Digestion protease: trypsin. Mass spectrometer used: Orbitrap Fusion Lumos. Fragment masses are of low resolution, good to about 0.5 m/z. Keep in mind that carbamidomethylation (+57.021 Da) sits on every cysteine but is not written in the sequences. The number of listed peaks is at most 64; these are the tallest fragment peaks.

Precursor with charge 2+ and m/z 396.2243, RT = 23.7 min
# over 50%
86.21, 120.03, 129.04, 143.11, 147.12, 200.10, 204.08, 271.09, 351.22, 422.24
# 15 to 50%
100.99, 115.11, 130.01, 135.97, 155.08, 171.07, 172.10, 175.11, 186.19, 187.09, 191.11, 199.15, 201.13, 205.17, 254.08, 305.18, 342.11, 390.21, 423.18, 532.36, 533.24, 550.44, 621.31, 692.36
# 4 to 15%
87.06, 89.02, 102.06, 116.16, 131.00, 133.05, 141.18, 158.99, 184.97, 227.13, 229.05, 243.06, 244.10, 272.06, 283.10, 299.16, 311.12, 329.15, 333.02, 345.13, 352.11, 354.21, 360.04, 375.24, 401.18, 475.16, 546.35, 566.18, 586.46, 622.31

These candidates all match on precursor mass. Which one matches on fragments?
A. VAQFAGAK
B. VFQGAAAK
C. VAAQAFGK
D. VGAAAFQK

C, that is, VAAQAFGK. The b and y ions that match come to 6 for A, 4 for B, 9 for C and 5 for D.

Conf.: 0.99
Assignments:
y1: 147.12
y2: 204.08
y3: 351.22
y4: 422.24
y5: 550.44
y6: 621.31
y6(2+): 311.12
y7: 692.36
b2: 171.07
y1-H2O: 129.04
y2-NH3: 187.09
y5-NH3: 533.24
a2: 143.11
F immonium: 120.03
y3 isotope: 352.11
y4 isotope: 423.18
y6 isotope: 622.31